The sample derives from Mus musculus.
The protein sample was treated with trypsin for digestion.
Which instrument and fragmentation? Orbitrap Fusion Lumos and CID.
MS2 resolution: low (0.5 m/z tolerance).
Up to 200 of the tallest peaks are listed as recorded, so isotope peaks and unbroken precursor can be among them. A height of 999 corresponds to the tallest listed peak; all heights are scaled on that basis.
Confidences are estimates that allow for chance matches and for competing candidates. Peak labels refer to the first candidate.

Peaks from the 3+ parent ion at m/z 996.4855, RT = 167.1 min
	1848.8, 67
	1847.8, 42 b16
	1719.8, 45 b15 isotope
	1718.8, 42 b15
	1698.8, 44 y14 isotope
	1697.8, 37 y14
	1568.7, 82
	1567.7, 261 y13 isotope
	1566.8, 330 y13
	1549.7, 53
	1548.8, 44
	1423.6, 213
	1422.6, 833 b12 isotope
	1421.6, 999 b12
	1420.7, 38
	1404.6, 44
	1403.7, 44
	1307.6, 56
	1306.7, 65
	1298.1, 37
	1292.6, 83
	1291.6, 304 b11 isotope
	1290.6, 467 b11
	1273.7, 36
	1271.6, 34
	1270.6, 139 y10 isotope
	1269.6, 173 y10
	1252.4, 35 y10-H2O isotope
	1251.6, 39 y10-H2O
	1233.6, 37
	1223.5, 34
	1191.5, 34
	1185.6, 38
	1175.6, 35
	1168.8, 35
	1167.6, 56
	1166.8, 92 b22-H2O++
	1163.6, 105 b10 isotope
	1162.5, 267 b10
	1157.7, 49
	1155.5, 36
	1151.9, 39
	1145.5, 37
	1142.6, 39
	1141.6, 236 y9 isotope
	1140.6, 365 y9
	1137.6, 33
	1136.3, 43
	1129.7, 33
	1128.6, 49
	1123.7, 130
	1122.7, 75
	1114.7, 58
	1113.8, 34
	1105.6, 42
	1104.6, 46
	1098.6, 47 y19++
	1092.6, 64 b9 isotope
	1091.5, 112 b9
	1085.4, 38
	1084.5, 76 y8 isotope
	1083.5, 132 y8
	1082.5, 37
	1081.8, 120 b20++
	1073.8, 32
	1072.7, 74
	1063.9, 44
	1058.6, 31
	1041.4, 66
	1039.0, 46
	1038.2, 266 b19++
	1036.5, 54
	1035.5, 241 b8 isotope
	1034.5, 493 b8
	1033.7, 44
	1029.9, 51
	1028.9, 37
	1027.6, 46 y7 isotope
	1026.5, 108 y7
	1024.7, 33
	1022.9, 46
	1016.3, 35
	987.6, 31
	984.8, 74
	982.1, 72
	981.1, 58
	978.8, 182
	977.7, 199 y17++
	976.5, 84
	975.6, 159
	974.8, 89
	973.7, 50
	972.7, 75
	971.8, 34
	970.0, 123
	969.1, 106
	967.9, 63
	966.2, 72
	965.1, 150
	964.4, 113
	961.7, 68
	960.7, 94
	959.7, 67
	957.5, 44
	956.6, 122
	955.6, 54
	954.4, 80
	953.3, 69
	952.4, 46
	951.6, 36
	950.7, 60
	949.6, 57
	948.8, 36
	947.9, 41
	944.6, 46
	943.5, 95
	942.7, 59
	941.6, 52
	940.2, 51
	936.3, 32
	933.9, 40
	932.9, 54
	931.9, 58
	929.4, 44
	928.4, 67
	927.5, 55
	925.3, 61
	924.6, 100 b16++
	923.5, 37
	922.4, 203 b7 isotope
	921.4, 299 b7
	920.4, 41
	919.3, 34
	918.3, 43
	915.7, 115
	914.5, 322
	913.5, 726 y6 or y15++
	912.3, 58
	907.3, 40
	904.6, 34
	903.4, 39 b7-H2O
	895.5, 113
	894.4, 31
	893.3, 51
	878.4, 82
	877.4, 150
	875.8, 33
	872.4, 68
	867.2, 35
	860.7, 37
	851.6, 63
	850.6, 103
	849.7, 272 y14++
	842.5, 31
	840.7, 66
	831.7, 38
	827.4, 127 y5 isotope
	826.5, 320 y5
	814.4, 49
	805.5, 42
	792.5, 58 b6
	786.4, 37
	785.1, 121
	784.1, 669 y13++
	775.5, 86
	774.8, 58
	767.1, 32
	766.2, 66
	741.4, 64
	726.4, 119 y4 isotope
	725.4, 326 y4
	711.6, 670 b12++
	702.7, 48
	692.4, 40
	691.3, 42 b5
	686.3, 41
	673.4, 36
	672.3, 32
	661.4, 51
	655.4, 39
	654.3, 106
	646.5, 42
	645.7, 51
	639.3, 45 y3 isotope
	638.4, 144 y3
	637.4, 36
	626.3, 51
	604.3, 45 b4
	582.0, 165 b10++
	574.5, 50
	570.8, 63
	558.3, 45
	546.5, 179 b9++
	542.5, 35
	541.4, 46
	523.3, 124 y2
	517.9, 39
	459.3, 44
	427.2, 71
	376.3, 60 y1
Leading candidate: [+229.1629]-MEGGSTEIGAQMPSLEGGLSTSDM[+15.9949]K[+229.1629] 99%
PTMs: a TMT 6/10/11-plex tag on the N-terminus, oxidation on M24 and a TMT 6/10/11-plex tag on K25 | Molecular formula: C117[13C]8H209N29[15N]2O46S3 | Monoisotopic mass: 2986.4339 Da | Error: +0.3 ppm | Share of listed intensity explained: 57% | Bond coverage: 19 of 24 | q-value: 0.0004 | Protein match: AHNAK nucleoprotein (Ahnak, E9Q616) | Precursor neutral mass: 2986.435 Da